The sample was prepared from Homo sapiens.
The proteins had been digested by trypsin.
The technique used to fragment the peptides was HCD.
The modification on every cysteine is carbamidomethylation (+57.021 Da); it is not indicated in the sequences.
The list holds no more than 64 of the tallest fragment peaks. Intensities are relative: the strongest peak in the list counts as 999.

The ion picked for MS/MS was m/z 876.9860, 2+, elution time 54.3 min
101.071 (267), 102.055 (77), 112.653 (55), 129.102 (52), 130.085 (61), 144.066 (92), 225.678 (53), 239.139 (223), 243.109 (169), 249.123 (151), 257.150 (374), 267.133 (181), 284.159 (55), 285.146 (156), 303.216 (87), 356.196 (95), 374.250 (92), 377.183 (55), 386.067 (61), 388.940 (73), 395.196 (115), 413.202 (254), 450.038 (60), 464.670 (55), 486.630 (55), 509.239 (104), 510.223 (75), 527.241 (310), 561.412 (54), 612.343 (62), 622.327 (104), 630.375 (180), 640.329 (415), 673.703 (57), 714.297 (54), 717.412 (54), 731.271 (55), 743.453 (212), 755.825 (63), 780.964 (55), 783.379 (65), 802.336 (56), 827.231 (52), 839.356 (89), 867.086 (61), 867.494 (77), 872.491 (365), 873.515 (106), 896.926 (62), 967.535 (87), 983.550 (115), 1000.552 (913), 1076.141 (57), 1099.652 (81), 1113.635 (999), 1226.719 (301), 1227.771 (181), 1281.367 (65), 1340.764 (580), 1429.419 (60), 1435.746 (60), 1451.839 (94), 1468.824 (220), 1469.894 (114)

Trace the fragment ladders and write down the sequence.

Precursor: m/z 876.9860; charge: 2+; neutral mass: 1751.957 Da.

The y-ion series, read from the C-terminus, with a start of 19.018 (water plus a proton):
y2 303.216: +284.198 = possibly K + R
y3 374.250: +71.034 = A
y5 630.375: +256.125 = tentatively Q + Q
y6 743.453: +113.078 = L/I
y7 872.491: +129.038 = E
y8 1000.552: +128.061 = Q
y9 1113.635: +113.083 = L/I
y10 1226.719: +113.084 = L/I
y11 1340.764: +114.045 = N
y12 1468.824: +128.060 = Q
The gap from the last y ion to the whole peptide (MH+) is 284.14, which corresponds to possibly F + H, or Q + R

b ladder, starting at 1.007 for a proton, read from the N-terminus:
b2 285.146: +284.139 = possibly F + H
b3 413.202: +128.056 = Q
b4 527.241: +114.039 = N
b5 640.329: +113.088 = L/I

Putting the steps together: [284.139]QNLLQEL[256.125]A[284.198]. This is not a full sequence. L is written for L/I.

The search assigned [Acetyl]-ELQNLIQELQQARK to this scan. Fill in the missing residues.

[Acetyl]-EL accounts for the 284.139 gap (calc. 284.137).
QQ accounts for the 256.125 gap (calc. 256.117).
RK accounts for the 284.198 gap (calc. 284.196).
Whole peptide: calculated 1751.953 Da, measured 1751.957.

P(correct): 99%
Explained peaks:
1113.635 y9
1000.552 y8
1340.764 y11
640.329 b5
257.150 a2
872.491 y7
527.241 b4
1226.719 y10
101.071 Imm-Q
413.202 b3
1468.824 y12
743.453 y6
267.133 b2-H2O
630.375 y5
243.109 int(QN)
285.146 b2
395.196 b3-H2O
509.239 b4-H2O
622.327 b5-H2O
374.250 y3
144.066 a1
303.216 y2
102.055 Imm-E
510.223 b4-NH3
130.085 y1-NH3
129.102 y1-H2O